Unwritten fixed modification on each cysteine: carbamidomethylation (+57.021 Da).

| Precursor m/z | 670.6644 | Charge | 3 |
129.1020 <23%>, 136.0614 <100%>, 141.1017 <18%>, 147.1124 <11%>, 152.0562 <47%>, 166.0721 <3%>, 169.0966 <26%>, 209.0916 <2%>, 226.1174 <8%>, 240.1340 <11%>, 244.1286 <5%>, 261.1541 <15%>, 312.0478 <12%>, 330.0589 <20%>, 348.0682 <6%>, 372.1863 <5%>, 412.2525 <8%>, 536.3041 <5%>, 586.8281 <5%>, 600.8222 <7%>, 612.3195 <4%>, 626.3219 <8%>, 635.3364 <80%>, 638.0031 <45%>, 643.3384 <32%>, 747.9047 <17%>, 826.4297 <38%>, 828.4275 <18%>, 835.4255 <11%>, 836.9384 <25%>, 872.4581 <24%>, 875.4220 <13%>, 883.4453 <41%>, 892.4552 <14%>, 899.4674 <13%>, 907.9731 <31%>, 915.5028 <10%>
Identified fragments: 129.10 is y1-18, 141.10 is a2, 147.11 is y1, 169.10 is b2, 240.13 is b3, 244.13 is y2-17, 261.15 is y2, 372.19 is y3-18, 536.30 is b10^2, 600.82 is b11^2, 635.34 is b12-98^2, 638.00 is precursor-98^3, 643.34 is y6, 826.43 is b16-98^2, 836.94 is y15-98^2, 872.46 is y16-98^2, 875.42 is b16^2, 883.45 is b17-98^2, 907.97 is y17-98^2, 915.50 is b9
Top candidate: PAAPPRPLDRES[+79.9663]PGVENK
ID confidence: very high
Also possible: -
Chemical formula: C83H137N26O30P | Precursor error: -0.9 ppm | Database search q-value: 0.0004 | Species: Homo sapiens | Observed mass: 2008.971 Da | Order not fixed by the main ion series: P1-A2, P4-D9, P13-E16

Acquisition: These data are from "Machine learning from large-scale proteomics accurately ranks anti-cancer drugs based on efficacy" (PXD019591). Origin (species): Homo sapiens. Sample conditions: material: cancer cell line. Digest: trypsin. The mass spectrometer used for acquisition was Q Exactive Plus.